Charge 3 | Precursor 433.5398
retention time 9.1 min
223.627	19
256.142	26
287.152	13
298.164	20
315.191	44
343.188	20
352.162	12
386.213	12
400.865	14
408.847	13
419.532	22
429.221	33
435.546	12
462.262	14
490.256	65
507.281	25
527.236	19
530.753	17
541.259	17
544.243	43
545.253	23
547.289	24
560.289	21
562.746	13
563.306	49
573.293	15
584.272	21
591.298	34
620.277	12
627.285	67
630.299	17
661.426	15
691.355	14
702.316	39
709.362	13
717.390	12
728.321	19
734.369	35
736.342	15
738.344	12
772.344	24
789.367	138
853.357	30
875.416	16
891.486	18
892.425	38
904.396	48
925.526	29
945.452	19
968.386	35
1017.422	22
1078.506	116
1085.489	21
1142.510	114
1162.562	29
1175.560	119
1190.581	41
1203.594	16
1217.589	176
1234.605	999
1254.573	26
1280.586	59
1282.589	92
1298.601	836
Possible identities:
1) RWFTM(+15.99)DDRR (confidence 90%)
PTMs: oxidation on M5
Theoretical neutral mass: 1297.5986 Da
Error: -0.8 ppm
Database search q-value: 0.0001
Residues whose order the peaks leave open: none
Fragment annotation: 1298.601 p; 789.367 b6-CH4SO; 1078.506 y8-CH4SO; 1142.510 y8; 490.256 b3; 563.306 a4; 904.396 b7-CH4SO; 315.191 a2; 544.243 y4-NH3; 892.425 y7-CH4SO; 968.386 b7; 591.298 b4; 429.221 y3-NH3; 853.357 b6; 343.188 b2; 223.627 y3++; 573.293 b4-H2O; 462.262 a3; 562.746 b8++; 287.152 b4-H2O++; 738.344 b5

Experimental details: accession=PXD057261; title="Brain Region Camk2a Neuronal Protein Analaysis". Organism(s): Mus musculus. Digestion of the proteins employed trypsin. Tandem mass spectra were obtained on timsTOF Pro.